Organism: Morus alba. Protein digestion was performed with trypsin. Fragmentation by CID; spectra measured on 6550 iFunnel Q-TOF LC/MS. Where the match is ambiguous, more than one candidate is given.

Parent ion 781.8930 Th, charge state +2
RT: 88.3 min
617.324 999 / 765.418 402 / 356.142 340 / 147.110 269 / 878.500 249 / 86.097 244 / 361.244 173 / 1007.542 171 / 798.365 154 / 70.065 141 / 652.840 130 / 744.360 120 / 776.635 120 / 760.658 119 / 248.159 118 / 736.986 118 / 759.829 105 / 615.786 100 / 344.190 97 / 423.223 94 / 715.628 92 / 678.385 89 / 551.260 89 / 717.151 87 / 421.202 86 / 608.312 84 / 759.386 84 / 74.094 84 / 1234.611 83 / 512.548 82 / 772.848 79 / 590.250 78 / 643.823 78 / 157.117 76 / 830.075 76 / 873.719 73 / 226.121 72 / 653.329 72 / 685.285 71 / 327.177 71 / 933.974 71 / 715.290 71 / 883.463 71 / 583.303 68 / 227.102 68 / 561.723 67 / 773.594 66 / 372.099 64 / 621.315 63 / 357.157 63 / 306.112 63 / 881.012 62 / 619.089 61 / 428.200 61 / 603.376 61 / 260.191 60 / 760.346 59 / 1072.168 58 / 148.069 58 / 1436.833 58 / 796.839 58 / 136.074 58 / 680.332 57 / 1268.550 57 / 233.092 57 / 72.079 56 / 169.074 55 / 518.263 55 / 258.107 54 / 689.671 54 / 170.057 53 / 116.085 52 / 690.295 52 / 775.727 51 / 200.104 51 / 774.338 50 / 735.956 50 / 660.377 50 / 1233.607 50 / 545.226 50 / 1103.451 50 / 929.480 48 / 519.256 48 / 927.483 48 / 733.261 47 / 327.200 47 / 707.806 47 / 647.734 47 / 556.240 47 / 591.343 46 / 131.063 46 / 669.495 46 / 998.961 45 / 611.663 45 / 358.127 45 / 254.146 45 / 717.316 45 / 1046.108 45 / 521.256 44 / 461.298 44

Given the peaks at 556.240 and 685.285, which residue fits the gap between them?
That is a gap of 129.045, so it matches glutamate (E) (residue mass 129.043).

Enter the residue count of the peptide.
It has 14 residues.

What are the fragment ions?
147.110,y1
248.159,y2
361.244,y3
678.385,y6
765.418,y7
878.500,y8
1007.542,y9
617.324,y11²⁺
652.840,y12²⁺
556.240,b5
685.285,b6
798.365,b7
660.377,y6-H2O
608.312,y11-H2O²⁺
306.112,int. SSM
356.142,int. PEE
70.065,P immonium
72.079,V immonium
86.097,L/I immonium

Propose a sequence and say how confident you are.
1. [-17.0265]-QFAPEEISSMVLTK (very strong, 99%)

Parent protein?
Heat shock cognate 70 kDa protein (L484_018080, W9R5S6, Morus notabilis), residues 117 to 130.

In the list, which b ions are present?
b5, b6 and b7.

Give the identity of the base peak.
It is y11²⁺ at m/z 617.324: the last 11 residues (PEEISSMVLTK), charge 2+.